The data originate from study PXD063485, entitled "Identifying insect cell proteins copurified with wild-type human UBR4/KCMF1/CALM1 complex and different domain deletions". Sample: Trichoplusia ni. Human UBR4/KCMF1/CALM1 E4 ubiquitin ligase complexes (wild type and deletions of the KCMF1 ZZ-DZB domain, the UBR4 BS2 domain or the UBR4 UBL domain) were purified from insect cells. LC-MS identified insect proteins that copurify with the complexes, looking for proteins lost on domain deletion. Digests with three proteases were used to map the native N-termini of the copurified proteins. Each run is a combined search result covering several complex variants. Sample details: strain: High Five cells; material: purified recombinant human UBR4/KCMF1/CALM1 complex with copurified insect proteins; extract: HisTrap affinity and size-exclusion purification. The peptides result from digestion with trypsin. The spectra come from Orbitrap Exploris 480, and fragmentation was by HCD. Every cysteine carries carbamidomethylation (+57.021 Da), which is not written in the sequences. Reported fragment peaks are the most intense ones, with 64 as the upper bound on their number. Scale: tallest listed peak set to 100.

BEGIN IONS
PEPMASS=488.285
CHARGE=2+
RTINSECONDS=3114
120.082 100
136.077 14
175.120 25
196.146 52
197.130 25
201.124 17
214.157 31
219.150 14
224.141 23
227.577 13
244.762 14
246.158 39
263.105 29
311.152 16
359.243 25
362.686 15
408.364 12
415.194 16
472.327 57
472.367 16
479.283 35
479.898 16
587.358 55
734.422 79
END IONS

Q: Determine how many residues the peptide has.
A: Peptide length = 8 residues.

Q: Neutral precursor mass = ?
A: Multiplying (m/z − 1.00728) by 2 gives a neutral mass of 974.555 Da.

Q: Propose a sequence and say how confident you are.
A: QLFDLIAR 99%

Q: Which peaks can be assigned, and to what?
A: [(120.082, "Imm-F"), (175.120, "y1"), (214.157, "a2"), (224.141, "b2-H2O"), (246.158, "y2"), (263.105, "int FD"), (359.243, "y3"), (472.327, "y4"), (479.283, "parent-H2O++"), (587.358, "y5"), (734.422, "y6")]